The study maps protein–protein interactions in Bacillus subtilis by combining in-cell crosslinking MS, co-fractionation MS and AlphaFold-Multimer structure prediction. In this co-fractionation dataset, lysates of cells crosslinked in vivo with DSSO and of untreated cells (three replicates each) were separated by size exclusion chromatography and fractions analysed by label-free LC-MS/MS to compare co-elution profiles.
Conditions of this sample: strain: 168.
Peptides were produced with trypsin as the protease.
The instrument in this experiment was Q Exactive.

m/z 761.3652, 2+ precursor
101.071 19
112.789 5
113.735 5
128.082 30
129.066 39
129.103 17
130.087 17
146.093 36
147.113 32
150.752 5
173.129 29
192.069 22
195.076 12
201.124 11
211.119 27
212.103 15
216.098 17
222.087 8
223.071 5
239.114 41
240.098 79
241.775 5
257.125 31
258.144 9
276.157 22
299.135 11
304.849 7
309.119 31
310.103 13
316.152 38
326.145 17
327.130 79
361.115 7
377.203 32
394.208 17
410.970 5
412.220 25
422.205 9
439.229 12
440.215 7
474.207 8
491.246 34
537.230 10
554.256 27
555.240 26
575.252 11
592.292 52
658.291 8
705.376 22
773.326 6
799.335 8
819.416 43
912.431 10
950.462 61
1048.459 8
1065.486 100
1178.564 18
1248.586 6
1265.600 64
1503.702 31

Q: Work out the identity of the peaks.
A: 147.113 y1, 276.157 y2, 377.203 y3, 491.246 y4, 592.292 y5, 705.376 y6, 819.416 y7, 950.462 y8, 1065.486 y9, 1178.564 y10, 1265.600 y11, 257.125 b2, 129.103 y1-H2O, 130.087 y1-NH3, 258.144 y2-H2O, 1048.459 y9-NH3, 1248.586 y11-NH3, 239.114 b2-H2O, 240.098 b2-NH3, 326.145 b3-H2O, 327.130 b3-NH3, 439.229 b4-H2O, 440.215 b4-NH3, 554.256 b5-H2O, 555.240 b5-NH3, 799.335 b7-H2O, 912.431 b8-H2O, 101.071 a1, 173.129 internal-SL-CO, 201.124 internal-SL, 216.098 internal-QS, 316.152 internal-SLD, 361.115 internal-DMN

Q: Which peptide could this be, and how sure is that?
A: QQSLDMNLTNTEK (firm, 99%)

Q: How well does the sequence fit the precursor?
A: Using the theoretical m/z of 761.3643, one obtains an error of +1.2 ppm.